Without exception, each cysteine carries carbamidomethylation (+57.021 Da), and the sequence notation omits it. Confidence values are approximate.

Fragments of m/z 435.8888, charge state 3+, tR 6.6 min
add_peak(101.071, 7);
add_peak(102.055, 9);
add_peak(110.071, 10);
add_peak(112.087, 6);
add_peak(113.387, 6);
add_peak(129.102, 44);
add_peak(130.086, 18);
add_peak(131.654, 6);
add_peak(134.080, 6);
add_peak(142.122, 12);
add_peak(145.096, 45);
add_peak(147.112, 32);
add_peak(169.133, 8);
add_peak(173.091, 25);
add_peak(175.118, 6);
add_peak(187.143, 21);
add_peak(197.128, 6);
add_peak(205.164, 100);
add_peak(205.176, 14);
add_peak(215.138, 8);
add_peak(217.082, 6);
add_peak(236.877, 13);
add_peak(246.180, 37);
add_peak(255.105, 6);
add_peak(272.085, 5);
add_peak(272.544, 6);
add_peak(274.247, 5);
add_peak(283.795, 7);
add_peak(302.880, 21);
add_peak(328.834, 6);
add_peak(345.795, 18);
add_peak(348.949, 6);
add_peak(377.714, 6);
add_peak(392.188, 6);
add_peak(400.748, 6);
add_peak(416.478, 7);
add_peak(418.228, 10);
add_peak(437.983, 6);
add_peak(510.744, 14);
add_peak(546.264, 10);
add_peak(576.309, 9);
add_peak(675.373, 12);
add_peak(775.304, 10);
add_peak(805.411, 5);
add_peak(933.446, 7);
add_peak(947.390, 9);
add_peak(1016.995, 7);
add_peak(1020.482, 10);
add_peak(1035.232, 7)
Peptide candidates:
1. ITASEEEKGDVK: 0.99
PTMs: none | Calculated monoisotopic mass: 1304.6460 Da | Precursor error: -1.1 ppm | Backbone bonds with an ion: 7 of 11 | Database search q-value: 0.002 | Protein match: Xin actin-binding repeat-containing protein 2 (Xirp2, Q4U4S6) | Protein positions: 671-682 | Species: Mus musculus | Order not shown by the fragments: I1-T2, E7-K8, G9-D10
Annotation: 102.055 = Imm-E; 129.102 = y1-18; 130.086 = y1-17; 147.112 = y1; 187.143 = a2; 197.128 = b2-18; 215.138 = b2; 246.180 = y2; 418.228 = y4; 510.744 = y9(2+); 546.264 = y10(2+); 675.373 = y6; 933.446 = y8; 1020.482 = y9

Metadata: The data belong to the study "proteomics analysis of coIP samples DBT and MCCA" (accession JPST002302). Sample organism: Mus musculus. Proteolysis: trypsin. Spectra were acquired by HCD fragmentation; the instrument was Q Exactive.